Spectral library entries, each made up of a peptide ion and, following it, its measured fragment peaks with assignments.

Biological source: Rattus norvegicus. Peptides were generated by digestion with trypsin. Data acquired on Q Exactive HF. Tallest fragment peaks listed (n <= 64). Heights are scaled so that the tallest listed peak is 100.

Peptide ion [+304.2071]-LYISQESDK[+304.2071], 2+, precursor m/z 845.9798
110.071|9
120.081|3
136.076|4 imm Y
138.055|6
168.065|2
175.119|9
179.170|2
204.087|3
230.170|15
232.177|4
233.180|7
305.215|15 tag ion
323.225|12
388.288|7
390.304|11 a1
418.299|29 b1
451.320|26 y1
476.225|4
508.343|2
553.367|3 a2
566.347|5 y2
581.362|27 b2
653.379|13 y3
666.451|5 a3
694.446|21 b3
763.467|2 b4-H2O
764.412|2 y4-H2O
781.478|8 b4
782.423|9 y4
823.464|3
836.975|4 prec-H2O++
837.376|2
837.462|3 prec-NH3++
891.528|3 b5-H2O
892.468|2 y5-H2O
893.455|3 y5-NH3
909.539|6 b5
910.480|6 y5
979.502|2 y6-H2O
997.513|26 y6
1010.589|2 a6
1038.580|11 b6
1110.597|11 y7
1112.523|2
1117.545|2
1125.612|3 b7
1214.694|2
1240.639|13 b8
1255.645|2 y8-H2O
1258.650|3
1273.660|16 y8
1386.746|6
1458.777|4
1461.785|5
1500.788|2
1512.795|6
1516.805|13
1529.811|64
1533.387|3
1533.821|17
1534.824|54
1559.811|2
1690.948|100 prec
2199.090|2
Match probability: 0.99

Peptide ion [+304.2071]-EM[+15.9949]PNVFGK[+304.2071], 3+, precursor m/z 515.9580
110.071|13
120.081|31 imm F
136.076|9
167.082|14
175.119|5
184.108|6
212.103|27
230.170|13
233.180|5
235.119|5
266.150|21
305.215|24 tag ion
388.289|12
434.257|42 b1
451.320|21 y1
472.324|10
489.301|7
491.279|7
508.342|59 y2
534.357|5
548.373|23
563.282|8 b2-H2O
581.292|100 b2
610.386|8
654.343|15
655.411|45 y3
660.388|4
683.369|9
700.395|4
706.436|6
707.440|20
725.379|6
726.382|14
728.390|18 b4-CH4SO
747.367|9
754.481|7 y4
782.437|7
792.388|21 b4
809.539|4
827.459|9 b5-CH4SO
836.459|5
838.537|5
839.470|5
843.555|6
863.459|4 a5
870.524|10
884.585|6
891.457|10 b5
997.669|5
1213.742|4
1225.762|17
1227.598|10
1230.786|9
1233.621|7
1234.798|26
1235.627|7
1237.637|10
1239.634|7
1384.900|26
1386.737|25
1389.916|50
1391.751|28
1546.035|20
1546.869|20
Match probability: 0.99

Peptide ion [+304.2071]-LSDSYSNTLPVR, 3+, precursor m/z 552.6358
110.071|28
119.049|5
120.081|38
136.076|100 imm Y
158.092|4 y1-NH3
169.134|9 int PV-CO
175.119|25 y1
187.108|6
197.129|8 int PV
202.082|5 int SN
223.108|4
230.170|11
233.181|4
285.120|5
305.215|24 tag ion
323.225|10
346.125|6
348.257|4
354.214|21 y3-NH3
362.236|3
371.241|42 y3
388.288|5
390.304|12 a1
418.299|54 b1
440.283|9
451.320|32
484.325|19 y4
487.321|5 b2-H2O
505.331|11 b2
522.358|5
530.326|9
531.383|31
547.368|5
555.326|5
564.404|8
585.372|21 y5
615.423|10
620.358|57 b3
632.430|4
633.434|8
652.378|11
668.327|4
679.397|13 a4
682.393|3 y6-NH3
683.393|5
684.400|13
689.380|24 b4-H2O
699.416|24 y6
707.390|53 b4
739.362|7
762.477|5
768.437|4 y7-H2O
769.426|7 y7-NH3
770.424|10
786.447|12 y7
787.450|24
837.460|4
843.460|4
870.454|4 b5
871.456|5
876.502|5
877.504|17
878.506|28
940.477|4
Match probability: 0.99